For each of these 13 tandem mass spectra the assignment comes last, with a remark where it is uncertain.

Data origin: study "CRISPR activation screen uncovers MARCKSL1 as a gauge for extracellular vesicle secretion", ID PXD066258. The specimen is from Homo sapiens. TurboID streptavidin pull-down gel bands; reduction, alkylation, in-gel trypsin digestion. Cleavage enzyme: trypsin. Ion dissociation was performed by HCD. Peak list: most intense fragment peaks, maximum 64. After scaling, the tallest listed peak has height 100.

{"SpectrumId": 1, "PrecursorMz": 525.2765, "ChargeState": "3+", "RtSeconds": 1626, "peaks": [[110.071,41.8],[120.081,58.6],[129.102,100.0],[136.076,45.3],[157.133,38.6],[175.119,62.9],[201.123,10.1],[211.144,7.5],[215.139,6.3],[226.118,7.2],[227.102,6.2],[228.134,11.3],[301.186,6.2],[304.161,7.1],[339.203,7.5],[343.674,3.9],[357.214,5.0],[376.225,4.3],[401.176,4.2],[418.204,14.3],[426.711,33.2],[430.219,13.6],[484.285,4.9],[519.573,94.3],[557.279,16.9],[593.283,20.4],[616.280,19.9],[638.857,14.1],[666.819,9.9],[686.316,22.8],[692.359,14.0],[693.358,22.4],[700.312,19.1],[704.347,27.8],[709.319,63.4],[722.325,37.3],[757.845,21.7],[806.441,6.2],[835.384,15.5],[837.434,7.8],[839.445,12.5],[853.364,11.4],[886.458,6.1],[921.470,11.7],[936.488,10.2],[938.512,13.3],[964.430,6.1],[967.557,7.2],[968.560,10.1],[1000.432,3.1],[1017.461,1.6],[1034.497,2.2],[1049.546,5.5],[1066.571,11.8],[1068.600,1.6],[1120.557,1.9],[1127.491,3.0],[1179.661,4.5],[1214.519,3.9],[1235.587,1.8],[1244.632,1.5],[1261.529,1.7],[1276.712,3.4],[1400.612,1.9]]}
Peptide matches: {"KLPDSFSLHGSVMR": "70%"}
Ion assignments: {"175.12": "y1", "343.67": "y6^2", "886.46": "y8", "1120.56": "y10", "1235.59": "y11", "666.82": "y12^2", "110.07": "imm(H)", "120.08": "imm(F)"}

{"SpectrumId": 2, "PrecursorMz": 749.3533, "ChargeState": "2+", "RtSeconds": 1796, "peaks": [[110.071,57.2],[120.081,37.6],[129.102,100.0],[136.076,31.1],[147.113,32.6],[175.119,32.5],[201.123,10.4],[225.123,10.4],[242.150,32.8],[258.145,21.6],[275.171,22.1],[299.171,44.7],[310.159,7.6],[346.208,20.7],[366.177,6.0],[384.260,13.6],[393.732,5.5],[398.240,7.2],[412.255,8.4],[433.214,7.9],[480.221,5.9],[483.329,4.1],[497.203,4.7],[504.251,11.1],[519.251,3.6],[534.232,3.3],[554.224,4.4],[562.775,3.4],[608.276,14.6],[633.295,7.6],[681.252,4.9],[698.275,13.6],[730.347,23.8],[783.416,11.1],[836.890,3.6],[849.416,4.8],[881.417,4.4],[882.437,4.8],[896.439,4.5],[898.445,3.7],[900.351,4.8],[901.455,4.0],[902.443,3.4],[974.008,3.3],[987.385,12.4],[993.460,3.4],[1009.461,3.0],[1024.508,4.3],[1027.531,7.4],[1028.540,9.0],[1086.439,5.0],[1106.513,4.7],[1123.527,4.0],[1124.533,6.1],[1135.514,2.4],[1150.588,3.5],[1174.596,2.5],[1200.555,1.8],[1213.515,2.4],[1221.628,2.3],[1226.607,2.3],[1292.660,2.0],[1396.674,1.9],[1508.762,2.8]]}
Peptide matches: no peptide assigned

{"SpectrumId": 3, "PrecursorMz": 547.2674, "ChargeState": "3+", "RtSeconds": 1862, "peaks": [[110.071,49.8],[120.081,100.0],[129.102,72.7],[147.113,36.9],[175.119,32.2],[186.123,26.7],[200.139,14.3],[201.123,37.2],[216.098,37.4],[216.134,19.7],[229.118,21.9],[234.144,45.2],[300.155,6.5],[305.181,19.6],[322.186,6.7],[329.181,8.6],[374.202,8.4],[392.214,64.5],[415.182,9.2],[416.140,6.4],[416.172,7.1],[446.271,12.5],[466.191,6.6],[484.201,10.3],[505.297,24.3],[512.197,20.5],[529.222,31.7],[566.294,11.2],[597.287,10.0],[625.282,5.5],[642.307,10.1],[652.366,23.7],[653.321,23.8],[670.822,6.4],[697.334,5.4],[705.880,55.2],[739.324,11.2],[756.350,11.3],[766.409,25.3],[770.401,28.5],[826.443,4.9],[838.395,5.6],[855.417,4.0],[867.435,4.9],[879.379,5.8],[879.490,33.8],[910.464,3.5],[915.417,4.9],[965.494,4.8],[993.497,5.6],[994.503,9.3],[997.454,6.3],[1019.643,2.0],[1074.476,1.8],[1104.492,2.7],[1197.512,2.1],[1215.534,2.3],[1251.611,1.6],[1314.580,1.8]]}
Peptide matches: unidentified

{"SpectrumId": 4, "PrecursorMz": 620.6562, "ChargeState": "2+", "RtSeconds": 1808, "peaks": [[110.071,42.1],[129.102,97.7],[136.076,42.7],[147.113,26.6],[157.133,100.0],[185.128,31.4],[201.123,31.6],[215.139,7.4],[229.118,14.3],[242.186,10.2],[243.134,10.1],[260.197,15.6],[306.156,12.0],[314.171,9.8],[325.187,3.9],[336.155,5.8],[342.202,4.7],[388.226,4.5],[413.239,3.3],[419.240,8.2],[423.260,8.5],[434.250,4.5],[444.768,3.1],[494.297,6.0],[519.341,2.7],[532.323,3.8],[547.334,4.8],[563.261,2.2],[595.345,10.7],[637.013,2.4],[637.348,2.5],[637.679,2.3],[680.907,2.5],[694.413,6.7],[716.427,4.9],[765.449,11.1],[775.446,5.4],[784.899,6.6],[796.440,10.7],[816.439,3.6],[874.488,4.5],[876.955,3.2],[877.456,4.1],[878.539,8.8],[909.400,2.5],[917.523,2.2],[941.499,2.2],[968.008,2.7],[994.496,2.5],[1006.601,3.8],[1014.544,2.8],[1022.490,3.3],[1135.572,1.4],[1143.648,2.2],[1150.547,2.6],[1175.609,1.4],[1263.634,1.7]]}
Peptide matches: unassigned

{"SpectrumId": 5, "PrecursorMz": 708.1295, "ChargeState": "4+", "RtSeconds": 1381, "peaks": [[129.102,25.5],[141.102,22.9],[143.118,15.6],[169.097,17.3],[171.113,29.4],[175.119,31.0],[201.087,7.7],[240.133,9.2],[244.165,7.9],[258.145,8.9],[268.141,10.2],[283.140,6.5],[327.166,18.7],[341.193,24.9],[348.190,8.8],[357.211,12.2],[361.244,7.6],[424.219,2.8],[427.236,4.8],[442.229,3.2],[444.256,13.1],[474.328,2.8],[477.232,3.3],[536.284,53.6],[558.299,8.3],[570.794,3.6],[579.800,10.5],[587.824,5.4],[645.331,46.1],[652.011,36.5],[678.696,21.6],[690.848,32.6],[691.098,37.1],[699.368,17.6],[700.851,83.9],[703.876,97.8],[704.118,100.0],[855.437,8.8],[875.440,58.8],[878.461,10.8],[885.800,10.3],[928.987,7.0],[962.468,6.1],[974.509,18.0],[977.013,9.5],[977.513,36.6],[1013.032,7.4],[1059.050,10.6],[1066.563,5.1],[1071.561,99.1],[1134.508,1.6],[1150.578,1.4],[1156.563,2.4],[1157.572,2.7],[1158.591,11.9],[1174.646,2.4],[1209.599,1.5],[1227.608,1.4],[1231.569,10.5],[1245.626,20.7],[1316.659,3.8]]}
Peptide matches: none found

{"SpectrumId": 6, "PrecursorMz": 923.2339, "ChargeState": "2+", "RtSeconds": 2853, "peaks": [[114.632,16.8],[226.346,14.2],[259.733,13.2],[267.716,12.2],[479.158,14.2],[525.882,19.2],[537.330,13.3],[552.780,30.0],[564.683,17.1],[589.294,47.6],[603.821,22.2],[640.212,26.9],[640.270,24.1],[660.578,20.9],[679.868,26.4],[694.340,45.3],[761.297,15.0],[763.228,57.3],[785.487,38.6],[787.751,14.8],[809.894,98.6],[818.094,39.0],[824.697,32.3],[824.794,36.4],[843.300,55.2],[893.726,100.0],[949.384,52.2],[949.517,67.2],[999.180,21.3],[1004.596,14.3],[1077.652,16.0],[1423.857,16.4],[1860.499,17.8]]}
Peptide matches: not identified

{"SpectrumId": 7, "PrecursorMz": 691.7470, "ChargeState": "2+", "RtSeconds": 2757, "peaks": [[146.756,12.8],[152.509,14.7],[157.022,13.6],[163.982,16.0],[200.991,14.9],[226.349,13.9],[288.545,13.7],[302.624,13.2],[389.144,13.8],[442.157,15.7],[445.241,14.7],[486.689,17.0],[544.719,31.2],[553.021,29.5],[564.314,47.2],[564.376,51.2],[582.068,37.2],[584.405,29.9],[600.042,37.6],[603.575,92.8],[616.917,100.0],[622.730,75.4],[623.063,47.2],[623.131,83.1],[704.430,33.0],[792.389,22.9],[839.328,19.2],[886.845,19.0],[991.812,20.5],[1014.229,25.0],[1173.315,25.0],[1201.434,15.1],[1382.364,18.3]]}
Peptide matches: no peptide assigned

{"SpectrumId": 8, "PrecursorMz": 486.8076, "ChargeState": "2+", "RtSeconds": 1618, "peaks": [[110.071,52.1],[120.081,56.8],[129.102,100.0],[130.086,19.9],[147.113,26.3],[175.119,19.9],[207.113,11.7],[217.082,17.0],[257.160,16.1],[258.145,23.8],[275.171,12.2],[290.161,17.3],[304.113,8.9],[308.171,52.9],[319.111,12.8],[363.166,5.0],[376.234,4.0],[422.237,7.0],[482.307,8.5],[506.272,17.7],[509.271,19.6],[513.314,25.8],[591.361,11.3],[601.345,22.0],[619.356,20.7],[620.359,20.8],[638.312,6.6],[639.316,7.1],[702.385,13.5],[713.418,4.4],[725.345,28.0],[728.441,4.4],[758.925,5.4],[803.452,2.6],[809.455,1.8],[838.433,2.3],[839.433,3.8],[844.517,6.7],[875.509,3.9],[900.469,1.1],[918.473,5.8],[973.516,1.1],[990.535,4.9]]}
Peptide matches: {"KETQLIIK": "50%", "KTLEQLLK": "15%", "KGISDLVLK": "10%"}
More than one sequence is compatible with the scan.
Ion assignments for the first candidate: {"147.11": "y1", "844.52": "y7", "258.15": "b2", "713.42": "b6", "129.10": "y1-H2O", "130.09": "y1-NH3"}

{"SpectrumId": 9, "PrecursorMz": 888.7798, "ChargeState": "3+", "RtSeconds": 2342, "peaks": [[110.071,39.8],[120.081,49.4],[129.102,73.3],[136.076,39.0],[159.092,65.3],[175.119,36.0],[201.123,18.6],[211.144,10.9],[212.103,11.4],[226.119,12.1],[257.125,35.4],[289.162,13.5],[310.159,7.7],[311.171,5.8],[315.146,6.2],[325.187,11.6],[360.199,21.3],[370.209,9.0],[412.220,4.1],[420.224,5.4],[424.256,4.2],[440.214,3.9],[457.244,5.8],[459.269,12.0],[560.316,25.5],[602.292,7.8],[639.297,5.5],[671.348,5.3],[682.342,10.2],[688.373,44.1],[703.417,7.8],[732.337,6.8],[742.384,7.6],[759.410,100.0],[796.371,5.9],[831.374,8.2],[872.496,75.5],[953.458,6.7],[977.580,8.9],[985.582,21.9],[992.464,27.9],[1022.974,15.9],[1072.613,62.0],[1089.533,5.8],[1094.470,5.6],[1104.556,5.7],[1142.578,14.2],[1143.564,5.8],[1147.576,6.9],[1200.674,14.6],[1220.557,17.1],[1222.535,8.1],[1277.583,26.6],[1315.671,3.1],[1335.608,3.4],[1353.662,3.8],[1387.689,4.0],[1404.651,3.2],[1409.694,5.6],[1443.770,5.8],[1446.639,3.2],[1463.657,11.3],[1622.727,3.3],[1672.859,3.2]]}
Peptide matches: no peptide assigned

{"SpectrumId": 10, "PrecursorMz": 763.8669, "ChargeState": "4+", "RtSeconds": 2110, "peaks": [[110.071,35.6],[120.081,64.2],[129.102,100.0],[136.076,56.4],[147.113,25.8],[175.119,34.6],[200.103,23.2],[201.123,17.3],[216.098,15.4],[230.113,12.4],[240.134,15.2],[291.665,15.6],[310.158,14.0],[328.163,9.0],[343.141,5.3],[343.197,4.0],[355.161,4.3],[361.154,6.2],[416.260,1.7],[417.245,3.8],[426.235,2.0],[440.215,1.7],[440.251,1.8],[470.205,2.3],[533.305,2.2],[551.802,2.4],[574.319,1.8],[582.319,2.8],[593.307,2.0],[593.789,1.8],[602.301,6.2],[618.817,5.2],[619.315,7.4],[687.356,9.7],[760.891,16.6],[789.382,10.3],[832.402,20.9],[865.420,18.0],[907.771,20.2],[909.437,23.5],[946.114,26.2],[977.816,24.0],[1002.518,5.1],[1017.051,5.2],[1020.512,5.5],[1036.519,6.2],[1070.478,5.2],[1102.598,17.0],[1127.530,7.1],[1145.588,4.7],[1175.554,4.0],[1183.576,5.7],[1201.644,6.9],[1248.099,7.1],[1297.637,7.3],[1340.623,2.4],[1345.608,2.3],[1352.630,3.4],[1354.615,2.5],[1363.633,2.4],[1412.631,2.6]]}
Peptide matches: {"AQQMVEILSDENRNLRQELEGC(cam)YEK": "90%"}
Ion assignments: {"147.11": "y1", "1070.48": "y17^2", "1183.58": "y19^2", "789.38": "y19^3", "1248.10": "y20^2", "832.40": "y20^3", "1297.64": "y21^2", "865.42": "y21^3", "200.10": "b2", "328.16": "b3", "129.10": "y1-H2O", "1354.62": "y22-NH3^2", "1340.62": "b12-H2O", "136.08": "imm(Y)"}

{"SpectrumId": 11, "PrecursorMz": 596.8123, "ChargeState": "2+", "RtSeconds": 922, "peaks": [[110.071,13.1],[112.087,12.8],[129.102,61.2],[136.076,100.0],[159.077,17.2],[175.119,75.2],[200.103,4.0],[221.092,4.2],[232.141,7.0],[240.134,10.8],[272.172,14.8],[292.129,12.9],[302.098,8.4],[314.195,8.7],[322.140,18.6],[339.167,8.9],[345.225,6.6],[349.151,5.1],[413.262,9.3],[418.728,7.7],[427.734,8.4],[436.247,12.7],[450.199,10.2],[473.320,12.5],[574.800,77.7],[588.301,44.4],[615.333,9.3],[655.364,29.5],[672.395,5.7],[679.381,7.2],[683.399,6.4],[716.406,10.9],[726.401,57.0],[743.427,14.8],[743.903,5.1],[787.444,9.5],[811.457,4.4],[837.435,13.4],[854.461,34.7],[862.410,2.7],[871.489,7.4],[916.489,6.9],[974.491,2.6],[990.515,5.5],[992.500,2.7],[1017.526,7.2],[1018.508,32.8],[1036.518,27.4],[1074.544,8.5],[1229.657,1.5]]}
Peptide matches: {"(ac)-PQASEHRLGR": "55%"}
Ion assignments: {"175.12": "y1", "232.14": "y2", "345.23": "y3", "854.46": "y7", "427.73": "y7^2", "339.17": "b3", "1018.51": "b9", "837.44": "y7-NH3", "418.73": "y7-H2O^2", "322.14": "b3-NH3", "240.13": "a2", "990.52": "a9", "588.30": "precursor-NH3^2", "110.07": "imm(H)", "112.09": "imm(R-NH3)"}

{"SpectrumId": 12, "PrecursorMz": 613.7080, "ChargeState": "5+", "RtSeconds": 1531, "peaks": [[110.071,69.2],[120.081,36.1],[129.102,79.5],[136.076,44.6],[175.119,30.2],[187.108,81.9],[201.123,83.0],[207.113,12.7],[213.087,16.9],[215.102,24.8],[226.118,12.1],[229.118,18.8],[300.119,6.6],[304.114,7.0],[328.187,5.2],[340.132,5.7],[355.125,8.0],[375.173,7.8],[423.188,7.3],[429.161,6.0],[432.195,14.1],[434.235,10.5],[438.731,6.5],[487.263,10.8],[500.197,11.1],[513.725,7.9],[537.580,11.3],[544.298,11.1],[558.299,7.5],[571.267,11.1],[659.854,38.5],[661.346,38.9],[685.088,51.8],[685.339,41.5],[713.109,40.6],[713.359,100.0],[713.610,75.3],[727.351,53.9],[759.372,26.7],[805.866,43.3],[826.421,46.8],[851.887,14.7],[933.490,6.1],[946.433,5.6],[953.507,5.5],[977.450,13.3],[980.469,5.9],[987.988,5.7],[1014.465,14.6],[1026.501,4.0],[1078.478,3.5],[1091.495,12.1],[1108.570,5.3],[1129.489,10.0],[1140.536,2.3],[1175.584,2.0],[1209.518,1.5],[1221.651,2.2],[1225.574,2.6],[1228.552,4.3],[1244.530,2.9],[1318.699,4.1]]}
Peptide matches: unassigned

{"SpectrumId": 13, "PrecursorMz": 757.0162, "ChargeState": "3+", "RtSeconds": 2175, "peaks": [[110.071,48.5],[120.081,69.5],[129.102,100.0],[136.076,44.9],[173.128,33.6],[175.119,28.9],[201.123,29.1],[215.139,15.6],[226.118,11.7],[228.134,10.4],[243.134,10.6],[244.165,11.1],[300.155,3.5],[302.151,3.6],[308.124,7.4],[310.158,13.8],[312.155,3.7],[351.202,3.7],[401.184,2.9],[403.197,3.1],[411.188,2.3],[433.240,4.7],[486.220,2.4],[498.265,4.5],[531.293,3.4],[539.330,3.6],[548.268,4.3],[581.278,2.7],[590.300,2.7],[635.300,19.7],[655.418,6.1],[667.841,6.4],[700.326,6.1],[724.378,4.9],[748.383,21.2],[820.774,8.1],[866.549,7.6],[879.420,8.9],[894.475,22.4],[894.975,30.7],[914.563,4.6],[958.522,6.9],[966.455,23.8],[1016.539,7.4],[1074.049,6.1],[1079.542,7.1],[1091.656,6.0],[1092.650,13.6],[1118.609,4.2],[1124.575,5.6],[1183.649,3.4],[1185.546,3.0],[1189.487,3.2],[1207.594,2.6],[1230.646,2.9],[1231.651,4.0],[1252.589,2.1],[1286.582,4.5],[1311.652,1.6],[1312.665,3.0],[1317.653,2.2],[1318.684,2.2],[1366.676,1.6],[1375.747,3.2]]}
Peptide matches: no confident match